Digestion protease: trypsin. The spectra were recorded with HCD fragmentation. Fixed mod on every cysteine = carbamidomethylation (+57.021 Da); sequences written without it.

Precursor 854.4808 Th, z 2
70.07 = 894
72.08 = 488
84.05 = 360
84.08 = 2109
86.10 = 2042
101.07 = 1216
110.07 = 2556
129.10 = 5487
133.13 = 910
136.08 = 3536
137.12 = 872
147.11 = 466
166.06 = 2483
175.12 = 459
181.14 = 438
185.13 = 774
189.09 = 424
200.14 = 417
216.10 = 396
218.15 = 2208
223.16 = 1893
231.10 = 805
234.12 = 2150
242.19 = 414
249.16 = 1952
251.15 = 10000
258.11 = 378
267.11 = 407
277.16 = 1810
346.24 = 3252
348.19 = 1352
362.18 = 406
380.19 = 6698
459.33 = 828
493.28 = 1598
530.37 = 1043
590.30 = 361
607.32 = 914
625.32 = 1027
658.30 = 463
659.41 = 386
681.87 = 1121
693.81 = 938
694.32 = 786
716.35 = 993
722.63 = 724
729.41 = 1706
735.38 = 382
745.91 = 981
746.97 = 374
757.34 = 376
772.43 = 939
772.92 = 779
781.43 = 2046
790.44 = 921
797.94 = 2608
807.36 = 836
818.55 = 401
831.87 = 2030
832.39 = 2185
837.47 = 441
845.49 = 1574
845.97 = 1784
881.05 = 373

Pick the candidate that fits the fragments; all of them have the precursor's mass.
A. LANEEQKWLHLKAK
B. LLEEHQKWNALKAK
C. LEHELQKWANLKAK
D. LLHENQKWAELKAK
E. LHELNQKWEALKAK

E.

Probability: 99%
Matched peaks: 147.11 y(1), 218.15 y(2), 346.24 y(3), 459.33 y(4), 530.37 y(5), 659.41 y(6), 845.49 y(7), 729.41 y(12)^2, 797.94 y(13)^2, 251.15 b(2), 380.19 b(3), 493.28 b(4), 607.32 b(5), 735.38 b(6), 625.32 b(10)^2, 681.87 b(11)^2, 745.91 b(12)^2, 781.43 b(13)^2, 129.10 y(1)-H2O, 200.14 y(2)-H2O, 362.18 b(3)-H2O, 590.30 b(5)-NH3, 223.16 a(2), 845.97 precursor-NH3^2, 185.13 internal-AL, 242.19 internal-LK, 267.11 internal-HE, 84.05 imm. E-H2O, 84.08 imm. K-NH3, 86.10 imm. L/I, 101.07 imm. Q, 110.07 imm. H